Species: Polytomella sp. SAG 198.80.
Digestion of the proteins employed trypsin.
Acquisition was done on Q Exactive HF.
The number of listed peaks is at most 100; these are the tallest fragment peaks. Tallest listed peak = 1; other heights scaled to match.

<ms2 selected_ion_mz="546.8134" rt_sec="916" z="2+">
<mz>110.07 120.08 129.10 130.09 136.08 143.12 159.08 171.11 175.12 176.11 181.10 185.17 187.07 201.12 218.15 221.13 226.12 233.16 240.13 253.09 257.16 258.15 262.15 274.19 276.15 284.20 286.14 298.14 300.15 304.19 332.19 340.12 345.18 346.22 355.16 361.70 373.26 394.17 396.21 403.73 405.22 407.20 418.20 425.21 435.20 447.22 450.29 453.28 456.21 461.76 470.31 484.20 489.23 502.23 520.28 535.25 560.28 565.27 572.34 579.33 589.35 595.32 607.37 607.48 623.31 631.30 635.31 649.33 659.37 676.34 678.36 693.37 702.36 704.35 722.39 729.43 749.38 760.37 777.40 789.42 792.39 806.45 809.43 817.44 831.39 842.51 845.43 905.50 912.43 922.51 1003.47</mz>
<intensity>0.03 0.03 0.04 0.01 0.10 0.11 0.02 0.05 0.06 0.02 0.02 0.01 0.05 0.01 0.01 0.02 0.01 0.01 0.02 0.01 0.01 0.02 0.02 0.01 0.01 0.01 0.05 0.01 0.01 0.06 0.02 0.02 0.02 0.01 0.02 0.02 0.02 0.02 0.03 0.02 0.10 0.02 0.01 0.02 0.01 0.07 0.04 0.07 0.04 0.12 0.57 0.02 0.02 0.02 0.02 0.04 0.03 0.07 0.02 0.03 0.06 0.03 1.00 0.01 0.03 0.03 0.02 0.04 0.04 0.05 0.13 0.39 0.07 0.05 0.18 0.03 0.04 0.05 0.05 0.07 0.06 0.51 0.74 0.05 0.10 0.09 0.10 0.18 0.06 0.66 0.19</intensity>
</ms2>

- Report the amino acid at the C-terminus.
  R (arginine).

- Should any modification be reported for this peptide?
  Nope.

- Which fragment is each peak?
    175.12 y1
  274.19 y2
  373.26 y3
  470.31 y4
  607.37 y5
  304.19 y5++
  722.39 y6
  361.70 y6++
  809.43 y7
  405.22 y7++
  922.51 y8
  461.76 y8++
  171.11 b2
  284.20 b3
  623.31 b6
  257.16 y2-NH3
  453.28 y4-NH3
  396.21 y7-H2O++
  702.36 b7-H2O
  143.12 a2
  595.32 a6
  201.12 int. LS
  253.09 int. DH
  340.12 int. SDH
  110.07 immonium H

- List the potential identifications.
    GILSDHPVVR (almost certain)

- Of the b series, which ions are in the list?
  b2, b3 and b6.